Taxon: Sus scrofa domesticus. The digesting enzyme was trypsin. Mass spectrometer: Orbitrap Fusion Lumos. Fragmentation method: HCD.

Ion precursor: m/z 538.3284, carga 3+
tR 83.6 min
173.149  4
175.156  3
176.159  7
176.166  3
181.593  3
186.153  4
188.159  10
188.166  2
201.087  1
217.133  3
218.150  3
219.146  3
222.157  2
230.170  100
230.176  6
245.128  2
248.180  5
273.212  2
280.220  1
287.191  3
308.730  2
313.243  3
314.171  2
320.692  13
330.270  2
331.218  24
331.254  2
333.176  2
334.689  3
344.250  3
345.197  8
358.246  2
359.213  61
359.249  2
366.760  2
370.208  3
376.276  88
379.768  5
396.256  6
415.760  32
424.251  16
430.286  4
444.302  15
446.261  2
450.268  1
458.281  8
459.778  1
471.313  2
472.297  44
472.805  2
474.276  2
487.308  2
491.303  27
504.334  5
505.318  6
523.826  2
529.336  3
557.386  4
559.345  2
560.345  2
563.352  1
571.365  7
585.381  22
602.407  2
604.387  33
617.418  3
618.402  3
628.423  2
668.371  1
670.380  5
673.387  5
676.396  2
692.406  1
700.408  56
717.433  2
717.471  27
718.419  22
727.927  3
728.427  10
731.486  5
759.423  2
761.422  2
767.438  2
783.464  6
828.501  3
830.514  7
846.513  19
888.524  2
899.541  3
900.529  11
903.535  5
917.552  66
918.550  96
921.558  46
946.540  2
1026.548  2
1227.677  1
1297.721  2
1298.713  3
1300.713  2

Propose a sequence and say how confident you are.
[+229.1629]-K[+229.1629]GADIMYK[+229.1629] (prob. 98%)

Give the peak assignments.
230.170,tag ion
358.246,b3^2
359.249,y1-NH3
376.276,y1
415.760,b4^2
472.297,b5^2
670.380,y3
783.464,y4
830.514,b4
1026.548,y7

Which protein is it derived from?
ADP/ATP translocase 3 (SLC25A6, Q6QRN9), residues 245 to 252; number of other genes with the same peptide: 3.

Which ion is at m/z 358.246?
The peak at m/z 358.246 is the ion b3^2, which here means the first 3 residues (KGA), charge 2+.

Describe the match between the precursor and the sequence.
Theoretical m/z 538.3282; mass error +0.4 ppm.